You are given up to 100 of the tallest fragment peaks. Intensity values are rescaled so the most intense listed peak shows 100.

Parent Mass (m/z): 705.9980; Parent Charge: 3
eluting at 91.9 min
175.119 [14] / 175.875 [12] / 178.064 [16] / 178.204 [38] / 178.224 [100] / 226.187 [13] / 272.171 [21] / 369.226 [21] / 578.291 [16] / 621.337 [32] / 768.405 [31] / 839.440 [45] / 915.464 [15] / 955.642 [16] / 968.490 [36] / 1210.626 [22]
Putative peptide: C[+57.0215]QGVVC[+57.0215]AMK[+114.0429]EAFGFIER
Conf.: 90%
PTMs: carbamidomethylation on C1, carbamidomethylation on C6 and a diglycine remnant of ubiquitin on K9
Molecular formula: C90H142N26O27S3
Calculated monoisotopic mass: 2114.9700 Da
Precursor mass error: +1.0 ppm
Matched intensity: 40%
Backbone bonds with an ion: 6 of 16
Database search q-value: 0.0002
Protein match: Cold shock domain-containing protein E1 (CSDE1, O75534)
Neutral mass: 2114.972 Da
Residues whose order the peaks leave open: C1-M8, G13-E16
Labelled peaks: {"y1 +R": 175.119, "y5": 621.337, "y6 +F": 768.405, "y7 +A": 839.440, "y8 +E": 968.490, "y9 +K[+114.0429]": 1210.626}

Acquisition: Sample origin: Homo sapiens. Experimental condition: strain: HEK293T; material: cells; genotype: mysterin ATPase mutant (K2426A/K2775A) overexpression; extract: K-ε-GG ubiquitin remnant peptide enrichment. The digesting enzyme was trypsin. Run on Orbitrap Fusion Lumos, fragmented with HCD.